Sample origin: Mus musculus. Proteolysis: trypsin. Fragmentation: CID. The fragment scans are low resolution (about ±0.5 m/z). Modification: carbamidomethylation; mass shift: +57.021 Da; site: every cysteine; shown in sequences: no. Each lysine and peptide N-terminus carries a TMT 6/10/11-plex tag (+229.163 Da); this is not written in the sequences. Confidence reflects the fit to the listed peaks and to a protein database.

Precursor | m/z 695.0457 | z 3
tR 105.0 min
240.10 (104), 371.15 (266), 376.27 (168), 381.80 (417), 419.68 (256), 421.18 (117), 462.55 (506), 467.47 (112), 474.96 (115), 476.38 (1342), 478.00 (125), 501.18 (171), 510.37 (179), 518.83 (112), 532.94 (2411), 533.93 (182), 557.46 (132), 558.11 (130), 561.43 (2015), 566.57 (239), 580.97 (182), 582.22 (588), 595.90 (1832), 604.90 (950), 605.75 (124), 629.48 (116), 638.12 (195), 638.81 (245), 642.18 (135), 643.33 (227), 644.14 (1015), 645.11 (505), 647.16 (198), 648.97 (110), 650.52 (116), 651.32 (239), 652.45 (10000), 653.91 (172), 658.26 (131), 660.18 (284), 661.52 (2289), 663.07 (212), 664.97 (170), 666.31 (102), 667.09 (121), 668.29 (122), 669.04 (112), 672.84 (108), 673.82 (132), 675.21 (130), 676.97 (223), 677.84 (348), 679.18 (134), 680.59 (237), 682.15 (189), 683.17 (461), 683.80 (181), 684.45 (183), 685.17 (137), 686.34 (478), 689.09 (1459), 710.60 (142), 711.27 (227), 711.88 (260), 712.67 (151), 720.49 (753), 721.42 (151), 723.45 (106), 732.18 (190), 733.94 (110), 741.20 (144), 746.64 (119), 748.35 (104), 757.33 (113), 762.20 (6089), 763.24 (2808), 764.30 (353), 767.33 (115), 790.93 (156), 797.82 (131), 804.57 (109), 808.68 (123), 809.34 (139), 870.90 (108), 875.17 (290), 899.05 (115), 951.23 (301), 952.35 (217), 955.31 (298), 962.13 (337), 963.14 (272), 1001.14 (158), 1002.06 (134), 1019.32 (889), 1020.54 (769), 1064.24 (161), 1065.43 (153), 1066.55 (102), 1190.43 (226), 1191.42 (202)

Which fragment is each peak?
  476.38 b6++
  561.43 b8++
  566.57 y10++
  595.90 b9-H2O++
  604.90 b9++
  644.14 b3
  645.11 b3 isotope
  652.45 b10-H2O++
  661.52 b10++
  689.09 p-H2O+++
  711.27 y13-H2O++
  720.49 y13++
  762.20 y6
  763.24 y6 isotope
  875.17 y7
  951.23 b6
  952.35 b6 isotope
  1019.32 y9

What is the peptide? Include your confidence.
NWNPPLLGSLPDDFLR
Match probability: 99%

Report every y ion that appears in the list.
y6, y7, y9, y10 and y13.

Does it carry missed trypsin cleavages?
Zero.

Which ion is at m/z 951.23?
The peak at m/z 951.23 is assigned to b6, which represents the first 6 residues (NWNPPL), charge 1+.

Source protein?
CUE domain-containing protein 1 (Cuedc1, Q8R3V6), residues 174 to 189.